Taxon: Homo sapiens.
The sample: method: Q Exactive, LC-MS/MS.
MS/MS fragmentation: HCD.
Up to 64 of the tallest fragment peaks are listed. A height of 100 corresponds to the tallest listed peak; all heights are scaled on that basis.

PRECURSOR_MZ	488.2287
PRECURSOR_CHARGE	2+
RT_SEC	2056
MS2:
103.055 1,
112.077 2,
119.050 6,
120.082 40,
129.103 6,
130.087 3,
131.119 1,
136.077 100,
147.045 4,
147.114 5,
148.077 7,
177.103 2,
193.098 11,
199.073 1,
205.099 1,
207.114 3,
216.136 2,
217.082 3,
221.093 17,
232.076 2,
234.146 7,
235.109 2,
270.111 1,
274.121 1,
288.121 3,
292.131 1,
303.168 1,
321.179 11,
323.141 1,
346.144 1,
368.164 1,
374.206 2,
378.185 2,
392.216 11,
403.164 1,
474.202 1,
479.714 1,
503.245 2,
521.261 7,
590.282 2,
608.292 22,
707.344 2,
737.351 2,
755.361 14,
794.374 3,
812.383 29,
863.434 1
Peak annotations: Imm-F (120.082); y1-H2O (129.103); y1-NH3 (130.087); Imm-Y (136.077); y1 (147.114); internal GF-CO (177.103); a2 (193.098); internal SE-H2O (199.073); internal GF (205.099); internal FS-CO (207.114); y2-H2O (216.136); internal SE (217.082); b2 (221.093); y2 (234.146); internal FS (235.109); internal SEA-H2O (270.111); internal GFS-H2O (274.121); internal SEA (288.121); internal GFS (292.131); y3-H2O (303.168); y3 (321.179); b3 (368.164); y4-H2O (374.206); y7++ (378.185); y4 (392.216); prec-NH3++ (479.714); y5-H2O (503.245); y5 (521.261); y6-H2O (590.282); y6 (608.292); y7-H2O (737.351); y7 (755.361); y8-H2O (794.374); y8 (812.383)
Ranked matches: {"YGFSEASSK": 0.99}
Elemental formula: C43H62N10O16; Mass error: +8.5 ppm; From protein: Epoxide hydrolase 1 (EPHX1, P07099); Position in protein: 188-196; Order not shown by the fragments: none